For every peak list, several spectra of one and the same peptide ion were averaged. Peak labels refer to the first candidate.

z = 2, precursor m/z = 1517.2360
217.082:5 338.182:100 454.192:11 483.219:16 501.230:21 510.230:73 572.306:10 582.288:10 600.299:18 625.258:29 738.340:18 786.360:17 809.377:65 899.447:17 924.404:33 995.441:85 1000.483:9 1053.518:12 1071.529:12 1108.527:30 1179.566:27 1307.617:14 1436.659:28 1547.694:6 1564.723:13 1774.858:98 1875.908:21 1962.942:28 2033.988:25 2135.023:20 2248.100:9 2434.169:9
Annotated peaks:
m/z 217.08: internal SE
m/z 338.18: y2
m/z 483.22: b5-H2O
m/z 501.23: b5
m/z 510.23: y4
m/z 572.31: a6
m/z 582.29: b6-H2O
m/z 600.30: b6
m/z 625.26: y5
m/z 738.34: y6
m/z 786.36: b8
m/z 809.38: y7
m/z 899.45: b9
m/z 924.40: y8
m/z 995.44: y9
m/z 1053.52: b11-H2O
m/z 1071.53: b11
m/z 1108.53: y10
m/z 1179.57: y11
m/z 1307.62: y12
m/z 1436.66: y13
m/z 1547.69: y14-NH3
m/z 1564.72: y14
m/z 1774.86: y16
m/z 1875.91: y17
m/z 1962.94: y18
m/z 2033.99: y19
m/z 2135.02: y20
m/z 2248.10: y21
m/z 2434.17: y23
Top candidate: VSEQGVGELTASTPLQEQAIADALDGDYR
Probability correct: 99%
Other contenders: n/a
Monoisotopic mass: 3032.4575 Da; Share of listed intensity explained: 98%; Bonds covered: 20 of 28; Protein's organism: Escherichia coli; Residues whose order the peaks leave open: V1-G5, G7-E8, P14-L15, G26-D27, Y28-R29

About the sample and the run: The sample was obtained from Escherichia coli. Precursor fragmentation: HCD.